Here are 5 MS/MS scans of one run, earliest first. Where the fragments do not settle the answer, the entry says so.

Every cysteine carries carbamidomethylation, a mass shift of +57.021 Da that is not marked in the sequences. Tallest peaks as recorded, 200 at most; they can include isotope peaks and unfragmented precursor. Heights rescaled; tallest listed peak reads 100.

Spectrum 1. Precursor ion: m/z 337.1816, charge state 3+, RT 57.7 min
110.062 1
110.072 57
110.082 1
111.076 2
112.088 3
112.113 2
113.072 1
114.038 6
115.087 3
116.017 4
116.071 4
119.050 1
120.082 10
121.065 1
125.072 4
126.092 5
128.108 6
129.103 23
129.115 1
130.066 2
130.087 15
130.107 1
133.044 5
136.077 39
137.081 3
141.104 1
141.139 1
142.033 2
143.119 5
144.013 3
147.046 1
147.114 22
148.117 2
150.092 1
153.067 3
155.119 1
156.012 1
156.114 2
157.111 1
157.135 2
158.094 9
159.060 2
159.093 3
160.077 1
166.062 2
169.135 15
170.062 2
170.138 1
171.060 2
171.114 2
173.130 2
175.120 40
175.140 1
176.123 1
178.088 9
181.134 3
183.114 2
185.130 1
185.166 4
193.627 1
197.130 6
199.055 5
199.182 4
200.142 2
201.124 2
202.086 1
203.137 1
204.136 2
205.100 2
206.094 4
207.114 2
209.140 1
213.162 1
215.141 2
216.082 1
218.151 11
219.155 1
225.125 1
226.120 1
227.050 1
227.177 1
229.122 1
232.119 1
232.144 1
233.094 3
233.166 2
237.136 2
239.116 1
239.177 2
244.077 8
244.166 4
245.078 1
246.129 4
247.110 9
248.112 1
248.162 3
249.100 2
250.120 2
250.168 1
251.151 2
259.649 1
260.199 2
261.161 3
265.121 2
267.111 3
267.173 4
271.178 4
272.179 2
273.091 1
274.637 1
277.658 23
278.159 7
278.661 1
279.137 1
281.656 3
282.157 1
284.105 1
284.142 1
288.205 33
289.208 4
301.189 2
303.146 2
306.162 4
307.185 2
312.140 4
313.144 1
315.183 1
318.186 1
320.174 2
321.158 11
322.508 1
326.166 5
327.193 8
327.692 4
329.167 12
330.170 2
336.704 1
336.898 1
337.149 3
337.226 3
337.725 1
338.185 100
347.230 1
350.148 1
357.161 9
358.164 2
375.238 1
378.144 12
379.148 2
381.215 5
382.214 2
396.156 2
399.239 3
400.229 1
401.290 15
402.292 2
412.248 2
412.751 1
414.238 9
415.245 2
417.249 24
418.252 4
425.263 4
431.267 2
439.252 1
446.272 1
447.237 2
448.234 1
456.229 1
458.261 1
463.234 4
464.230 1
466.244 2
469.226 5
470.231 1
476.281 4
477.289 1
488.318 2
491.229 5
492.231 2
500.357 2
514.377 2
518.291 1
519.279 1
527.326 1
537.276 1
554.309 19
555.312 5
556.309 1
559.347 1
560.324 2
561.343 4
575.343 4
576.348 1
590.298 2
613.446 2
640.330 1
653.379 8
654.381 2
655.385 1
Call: [Delta:H(2)C(2)]-CGLVHELR (confidence 0.90)
Taxon: Bombyx mori
Order not shown by the fragments: none
Ion assignments:
| m/z | ion |
|---|---|
| 110.07 | immonium H |
| 111.08 | immonium H isotope |
| 112.09 | immonium R-NH3 |
| 129.12 | immonium R |
| 133.04 | immonium C(cam) |
| 157.11 | y1-H2O |
| 158.09 | y1-NH3 |
| 159.06 | a1 |
| 175.12 | y1 |
| 176.12 | y1 isotope |
| 216.08 | a2 |
| 244.08 | b2 |
| 245.08 | b2 isotope |
| 271.18 | y2-NH3 |
| 272.18 | y2-NH3 isotope |
| 277.66 | y4 2+ |
| 278.16 | y4 2+ isotope |
| 278.66 | y4 2+ 2nd isotope |
| 288.21 | y2 |
| 289.21 | y2 isotope |
| 318.19 | y5-H2O 2+ |
| 327.19 | y5 2+ |
| 327.69 | y5 2+ isotope |
| 329.17 | a3 |
| 330.17 | a3 isotope |
| 357.16 | b3 |
| 358.16 | b3 isotope |
| 399.24 | y3-H2O |
| 412.25 | y7 2+ |
| 412.75 | y7 2+ isotope |
| 417.25 | y3 |
| 418.25 | y3 isotope |
| 456.23 | b4 |
| 554.31 | y4 |
| 555.31 | y4 isotope |
| 653.38 | y5 |
| 654.38 | y5 isotope |
| 655.39 | y5 2nd isotope |

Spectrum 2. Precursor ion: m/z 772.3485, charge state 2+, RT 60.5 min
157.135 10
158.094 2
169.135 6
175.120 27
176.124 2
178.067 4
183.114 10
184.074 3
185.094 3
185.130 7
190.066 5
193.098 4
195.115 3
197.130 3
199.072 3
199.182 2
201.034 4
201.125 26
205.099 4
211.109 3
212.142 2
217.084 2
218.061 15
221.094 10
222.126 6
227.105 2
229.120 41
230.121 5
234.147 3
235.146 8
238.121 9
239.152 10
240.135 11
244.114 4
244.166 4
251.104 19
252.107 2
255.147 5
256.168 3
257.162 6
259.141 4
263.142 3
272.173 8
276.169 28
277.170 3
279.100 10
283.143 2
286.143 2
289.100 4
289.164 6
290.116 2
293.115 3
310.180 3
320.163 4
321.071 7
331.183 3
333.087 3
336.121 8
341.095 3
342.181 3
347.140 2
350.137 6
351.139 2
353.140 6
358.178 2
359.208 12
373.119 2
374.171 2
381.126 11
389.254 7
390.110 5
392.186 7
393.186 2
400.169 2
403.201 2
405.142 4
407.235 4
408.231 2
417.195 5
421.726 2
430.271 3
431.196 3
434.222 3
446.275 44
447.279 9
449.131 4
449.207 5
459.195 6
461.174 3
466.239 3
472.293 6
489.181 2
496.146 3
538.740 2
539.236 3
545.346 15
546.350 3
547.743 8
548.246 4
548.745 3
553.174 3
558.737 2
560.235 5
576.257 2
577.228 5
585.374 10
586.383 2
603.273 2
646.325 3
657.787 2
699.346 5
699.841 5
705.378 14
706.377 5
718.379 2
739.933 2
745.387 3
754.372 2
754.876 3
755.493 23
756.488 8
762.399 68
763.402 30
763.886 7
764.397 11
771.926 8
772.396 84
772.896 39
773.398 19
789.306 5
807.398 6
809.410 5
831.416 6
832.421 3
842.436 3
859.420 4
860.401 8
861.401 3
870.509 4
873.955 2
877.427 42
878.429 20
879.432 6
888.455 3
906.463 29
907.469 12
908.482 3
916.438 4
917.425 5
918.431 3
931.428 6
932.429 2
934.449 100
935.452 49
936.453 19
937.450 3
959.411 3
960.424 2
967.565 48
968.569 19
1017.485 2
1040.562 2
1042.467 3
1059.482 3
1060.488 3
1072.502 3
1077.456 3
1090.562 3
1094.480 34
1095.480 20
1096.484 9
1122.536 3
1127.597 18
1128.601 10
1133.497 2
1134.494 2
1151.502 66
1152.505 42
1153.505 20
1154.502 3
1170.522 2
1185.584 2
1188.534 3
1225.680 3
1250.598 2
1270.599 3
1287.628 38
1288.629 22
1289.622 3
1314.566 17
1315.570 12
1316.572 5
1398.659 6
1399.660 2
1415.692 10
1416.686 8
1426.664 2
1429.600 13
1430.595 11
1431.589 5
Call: IDYGCGN[Deamidated]GCVGITR with an M+1 precursor (confidence 0.90)
Order not shown by the fragments: none
Ion assignments:
| m/z | ion |
|---|---|
| 158.09 | y1-NH3 |
| 175.12 | y1 |
| 176.12 | y1 isotope |
| 190.07 | internal-GC-CO |
| 193.10 | internal-YG-CO |
| 201.13 | a2 |
| 211.11 | b2-H2O |
| 218.06 | internal-GC |
| 221.09 | internal-YG |
| 229.12 | b2 |
| 230.12 | b2 isotope |
| 251.10 | internal-DY-CO |
| 252.11 | internal-DY-CO isotope |
| 259.14 | y2-NH3 |
| 276.17 | y2 |
| 277.17 | y2 isotope |
| 279.10 | internal-DY |
| 333.09 | internal-CGN[Deamidated] |
| 336.12 | internal-DYG |
| 374.17 | b3-H2O |
| 381.13 | internal-YGC |
| 389.25 | y3 |
| 390.11 | internal-GCGN[Deamidated] |
| 392.19 | b3 |
| 393.19 | b3 isotope |
| 431.20 | b4-H2O |
| 446.28 | y4 |
| 447.28 | y4 isotope |
| 449.21 | b4 |
| 538.74 | y10-H2O 2+ |
| 539.24 | y10-NH3 2+ |
| 545.35 | y5 |
| 546.35 | y5 isotope |
| 547.74 | y10 2+ |
| 548.25 | y10 2+ isotope |
| 548.75 | y10 2+ 2nd isotope |
| 576.26 | y11 2+ |
| 657.79 | y12 2+ |
| 705.38 | y6 |
| 706.38 | y6 isotope |
| 762.40 | y7 |
| 763.40 | y7 isotope |
| 859.42 | y8-H2O |
| 860.40 | y8-NH3 |
| 861.40 | y8-NH3 isotope |
| 877.43 | y8 |
| 878.43 | y8 isotope |
| 879.43 | y8 2nd isotope |
| 916.44 | y9-H2O |
| 917.43 | y9-NH3 |
| 918.43 | y9-NH3 isotope |
| 934.45 | y9 |
| 935.45 | y9 isotope |
| 936.45 | y9 2nd isotope |
| 937.45 | y9 3rd isotope |
| 1077.46 | y10-NH3 |
| 1094.48 | y10 |
| 1095.48 | y10 isotope |
| 1096.48 | y10 2nd isotope |
| 1133.50 | y11-H2O |
| 1134.49 | y11-H2O isotope |
| 1151.50 | y11 |
| 1152.51 | y11 isotope |
| 1153.51 | y11 2nd isotope |
| 1154.50 | y11 3rd isotope |
| 1314.57 | y12 |
| 1315.57 | y12 isotope |
| 1316.57 | y12 2nd isotope |
| 1429.60 | y13 |
| 1430.60 | y13 isotope |
| 1431.59 | y13 2nd isotope |

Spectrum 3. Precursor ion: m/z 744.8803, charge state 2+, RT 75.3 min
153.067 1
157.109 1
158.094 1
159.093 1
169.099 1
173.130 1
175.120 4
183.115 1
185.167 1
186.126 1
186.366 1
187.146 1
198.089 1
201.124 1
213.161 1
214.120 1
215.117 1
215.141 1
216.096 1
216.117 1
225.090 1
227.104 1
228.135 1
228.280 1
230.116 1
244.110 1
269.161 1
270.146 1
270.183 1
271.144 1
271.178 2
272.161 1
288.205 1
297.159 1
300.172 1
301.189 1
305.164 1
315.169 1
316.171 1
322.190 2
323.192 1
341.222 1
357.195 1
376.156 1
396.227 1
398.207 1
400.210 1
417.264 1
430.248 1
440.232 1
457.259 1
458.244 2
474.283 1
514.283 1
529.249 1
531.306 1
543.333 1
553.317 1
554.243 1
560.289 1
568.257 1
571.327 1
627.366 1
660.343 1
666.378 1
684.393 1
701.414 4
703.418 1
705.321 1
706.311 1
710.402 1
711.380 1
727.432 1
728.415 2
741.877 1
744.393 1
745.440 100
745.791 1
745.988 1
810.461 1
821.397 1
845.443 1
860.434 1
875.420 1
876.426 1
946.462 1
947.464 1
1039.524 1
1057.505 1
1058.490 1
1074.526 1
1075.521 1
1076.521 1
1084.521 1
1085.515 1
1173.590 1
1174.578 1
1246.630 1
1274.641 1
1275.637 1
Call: VNTVQAGLHMDFR with an M+1 precursor (confidence 0.99)
Taxon: Bombyx mori
Order not shown by the fragments: V1-N2, G7-L8, M10-D11
Ion assignments:
| m/z | ion |
|---|---|
| 157.11 | y1-H2O |
| 158.09 | y1-NH3 |
| 175.12 | y1 |
| 186.13 | a2 |
| 214.12 | b2 |
| 297.16 | b3-H2O |
| 305.16 | y2-NH3 |
| 315.17 | b3 |
| 316.17 | b3 isotope |
| 322.19 | y2 |
| 323.19 | y2 isotope |
| 396.23 | b4-H2O |
| 529.25 | y9-NH3 2+ |
| 568.26 | y4 |
| 705.32 | y5 |
| 875.42 | y7 |
| 876.43 | y7 isotope |
| 946.46 | y8 |
| 947.46 | y8 isotope |
| 1057.51 | y9-NH3 |
| 1074.53 | y9 |
| 1075.52 | y9 isotope |
| 1076.52 | y9 2nd isotope |
| 1173.59 | y10 |
| 1274.64 | y11 |
| 1275.64 | y11 isotope |

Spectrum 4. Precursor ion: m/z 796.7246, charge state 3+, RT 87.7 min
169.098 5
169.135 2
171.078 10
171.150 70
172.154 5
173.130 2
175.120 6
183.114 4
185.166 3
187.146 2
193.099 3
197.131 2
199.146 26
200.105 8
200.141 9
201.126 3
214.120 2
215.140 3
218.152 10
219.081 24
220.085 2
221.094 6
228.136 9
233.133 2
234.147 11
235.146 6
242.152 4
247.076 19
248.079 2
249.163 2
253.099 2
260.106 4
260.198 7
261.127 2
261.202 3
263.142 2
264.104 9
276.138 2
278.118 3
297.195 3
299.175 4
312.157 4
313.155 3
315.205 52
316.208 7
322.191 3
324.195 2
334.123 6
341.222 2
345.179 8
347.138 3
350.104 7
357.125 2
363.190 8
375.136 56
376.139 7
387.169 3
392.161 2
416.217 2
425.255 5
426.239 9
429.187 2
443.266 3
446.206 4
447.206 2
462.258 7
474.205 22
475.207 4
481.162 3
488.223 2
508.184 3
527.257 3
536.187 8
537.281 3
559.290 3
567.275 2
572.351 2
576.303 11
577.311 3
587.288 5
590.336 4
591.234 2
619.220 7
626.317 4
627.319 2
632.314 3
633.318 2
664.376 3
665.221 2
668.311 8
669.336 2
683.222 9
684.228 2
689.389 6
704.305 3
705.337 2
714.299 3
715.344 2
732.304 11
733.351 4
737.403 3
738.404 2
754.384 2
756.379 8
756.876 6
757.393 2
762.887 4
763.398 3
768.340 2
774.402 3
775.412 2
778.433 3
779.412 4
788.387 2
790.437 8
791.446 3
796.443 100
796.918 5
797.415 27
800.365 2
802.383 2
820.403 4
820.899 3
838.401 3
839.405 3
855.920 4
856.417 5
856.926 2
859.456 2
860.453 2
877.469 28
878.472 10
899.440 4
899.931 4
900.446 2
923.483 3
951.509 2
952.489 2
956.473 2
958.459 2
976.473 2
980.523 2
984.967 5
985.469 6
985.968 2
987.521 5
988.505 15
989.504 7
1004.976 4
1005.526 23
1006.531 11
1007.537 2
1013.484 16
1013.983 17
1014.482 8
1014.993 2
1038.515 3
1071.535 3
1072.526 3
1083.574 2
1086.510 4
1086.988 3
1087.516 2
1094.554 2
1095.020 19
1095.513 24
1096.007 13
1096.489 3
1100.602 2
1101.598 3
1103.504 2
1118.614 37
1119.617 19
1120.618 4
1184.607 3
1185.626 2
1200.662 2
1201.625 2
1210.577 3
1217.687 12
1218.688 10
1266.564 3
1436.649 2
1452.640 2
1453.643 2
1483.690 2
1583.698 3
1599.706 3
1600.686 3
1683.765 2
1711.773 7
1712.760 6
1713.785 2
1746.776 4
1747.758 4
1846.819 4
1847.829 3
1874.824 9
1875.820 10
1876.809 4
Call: VVYGGNSADSTREQWFFQPAK with an M+1 precursor (confidence 0.99)
Order not shown by the fragments: S10-Q14, A20-K21
Ion assignments:
| m/z | ion |
|---|---|
| 171.15 | a2 |
| 172.15 | a2 isotope |
| 199.15 | b2 |
| 200.14 | y2-H2O |
| 201.13 | y2-NH3 |
| 218.15 | y2 |
| 278.12 | internal-YGG |
| 297.20 | y3-H2O |
| 315.21 | y3 |
| 316.21 | y3 isotope |
| 392.16 | internal-YGGN |
| 425.26 | y4-H2O |
| 426.24 | y4-NH3 |
| 443.27 | y4 |
| 590.34 | y5 |
| 737.40 | y6 |
| 738.40 | y6 isotope |
| 754.38 | y12-NH3 2+ |
| 762.89 | y12 2+ |
| 820.40 | y13 2+ |
| 820.90 | y13 2+ isotope |
| 855.92 | y14 2+ |
| 856.42 | y14 2+ isotope |
| 899.44 | y15 2+ |
| 923.48 | y7 |
| 956.47 | y16 2+ |
| 984.97 | y17 2+ |
| 985.47 | y17 2+ isotope |
| 985.97 | y17 2+ 2nd isotope |
| 1004.98 | y18-NH3 2+ |
| 1013.48 | y18 2+ |
| 1013.98 | y18 2+ isotope |
| 1014.48 | y18 2+ 2nd isotope |
| 1086.51 | y19-NH3 2+ |
| 1095.02 | y19 2+ |
| 1095.51 | y19 2+ isotope |
| 1096.01 | y19 2+ 2nd isotope |

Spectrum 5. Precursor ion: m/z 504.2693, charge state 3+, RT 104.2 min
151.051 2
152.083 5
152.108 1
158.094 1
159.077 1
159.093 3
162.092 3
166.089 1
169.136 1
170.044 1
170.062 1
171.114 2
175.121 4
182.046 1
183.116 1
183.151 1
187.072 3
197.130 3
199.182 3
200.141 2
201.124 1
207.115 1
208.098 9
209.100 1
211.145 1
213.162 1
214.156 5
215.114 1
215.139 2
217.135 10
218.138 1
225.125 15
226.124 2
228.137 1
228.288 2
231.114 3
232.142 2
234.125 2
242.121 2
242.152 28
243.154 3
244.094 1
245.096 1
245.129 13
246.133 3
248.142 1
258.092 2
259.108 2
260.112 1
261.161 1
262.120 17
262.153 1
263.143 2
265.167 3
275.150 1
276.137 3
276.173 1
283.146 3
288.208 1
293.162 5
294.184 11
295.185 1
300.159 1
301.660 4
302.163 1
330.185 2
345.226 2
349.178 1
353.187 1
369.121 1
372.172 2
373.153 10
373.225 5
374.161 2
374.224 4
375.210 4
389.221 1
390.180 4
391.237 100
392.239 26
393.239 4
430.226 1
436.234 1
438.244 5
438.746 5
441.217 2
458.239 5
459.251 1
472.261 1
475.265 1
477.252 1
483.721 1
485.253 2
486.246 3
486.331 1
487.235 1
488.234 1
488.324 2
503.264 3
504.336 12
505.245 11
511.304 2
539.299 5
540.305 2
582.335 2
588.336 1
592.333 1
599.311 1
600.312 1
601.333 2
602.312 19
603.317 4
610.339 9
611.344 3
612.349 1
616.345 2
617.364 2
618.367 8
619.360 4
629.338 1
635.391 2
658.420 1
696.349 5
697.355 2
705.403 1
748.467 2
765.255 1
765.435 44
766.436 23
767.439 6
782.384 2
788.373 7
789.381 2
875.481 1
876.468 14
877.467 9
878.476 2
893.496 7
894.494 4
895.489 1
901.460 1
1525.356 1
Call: [Acetyl]-HLVFAIGEPCIGR (confidence 0.40)
Ion assignments:
| m/z | ion |
|---|---|
| 152.08 | a1 |
| 158.09 | y1-NH3 |
| 175.12 | y1 |
| 215.11 | y2-NH3 |
| 232.14 | y2 |
| 265.17 | a2 |
| 275.15 | b2-H2O |
| 293.16 | b2 |
| 301.66 | y5 2+ |
| 302.16 | y5 2+ isotope |
| 345.23 | y3 |
| 511.30 | a4 |
| 539.30 | b4 |
| 540.31 | b4 isotope |
| 592.33 | b5-H2O |
| 602.31 | y5 |
| 603.32 | y5 isotope |
| 610.34 | b5 |
| 611.34 | b5 isotope |
| 612.35 | b5 2nd isotope |
| 788.37 | y7 |
| 789.38 | y7 isotope |
| 901.46 | y8 |

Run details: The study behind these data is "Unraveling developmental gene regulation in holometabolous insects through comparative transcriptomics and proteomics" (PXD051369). Sample source (organism): Bombyx mori. Recorded for this sample: material: whole animal; time: egg, freshly laid (white); stage: egg. Proteolytic enzyme: trypsin. Acquisition: HCD on Orbitrap Exploris 480.